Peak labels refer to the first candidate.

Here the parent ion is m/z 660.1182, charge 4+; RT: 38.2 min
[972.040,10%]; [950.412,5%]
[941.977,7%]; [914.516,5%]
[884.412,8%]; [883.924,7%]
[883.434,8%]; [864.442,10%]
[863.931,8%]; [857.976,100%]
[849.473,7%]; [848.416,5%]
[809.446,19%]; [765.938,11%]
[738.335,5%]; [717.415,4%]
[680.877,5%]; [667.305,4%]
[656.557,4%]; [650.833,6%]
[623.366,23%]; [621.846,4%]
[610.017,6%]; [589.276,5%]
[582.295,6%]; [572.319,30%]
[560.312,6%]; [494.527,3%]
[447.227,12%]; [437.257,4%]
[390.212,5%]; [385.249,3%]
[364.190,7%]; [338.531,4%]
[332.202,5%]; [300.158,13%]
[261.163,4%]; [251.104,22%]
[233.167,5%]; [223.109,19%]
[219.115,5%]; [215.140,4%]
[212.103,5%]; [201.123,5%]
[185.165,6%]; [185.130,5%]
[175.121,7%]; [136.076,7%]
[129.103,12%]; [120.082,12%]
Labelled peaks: 120.082 (immonium F), 136.076 (immonium Y), 175.121 (y1), 185.130 (internal AL), 219.115 (internal FA), 223.109 (a2), 233.167 (internal IF-CO), 251.104 (b2), 261.163 (internal IF), 300.158 (internal ALD), 332.202 (internal IFA), 364.190 (b3), 447.227 (internal FALD), 572.319 (y17+++), 582.295 (b5), 610.017 (y18+++), 623.366 (y12++), 680.877 (y13++), 765.938 (y15++), 809.446 (y16++), 849.473 (y17-NH3++), 857.976 (y17++), 914.516 (y18++), 972.040 (y19++)
Candidate: SYIFALDIPSGLDGLHGRPSPVAVR - strong, 90%
PTMs: none
Molecular formula: C120H189N33O34
Cleavages seen: 11 of 24
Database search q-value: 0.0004
Source protein: Bifunctional NAD(P)H-hydrate repair enzyme (nnrD, A0A4P6HJD6)
Residues: 163-187
Precursor neutral mass: 2636.444 Da

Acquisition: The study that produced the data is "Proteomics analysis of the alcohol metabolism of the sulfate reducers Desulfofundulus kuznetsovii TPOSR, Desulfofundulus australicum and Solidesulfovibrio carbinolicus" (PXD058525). Protein cleavage by trypsin. Acquisition: HCD on Orbitrap Exploris 480.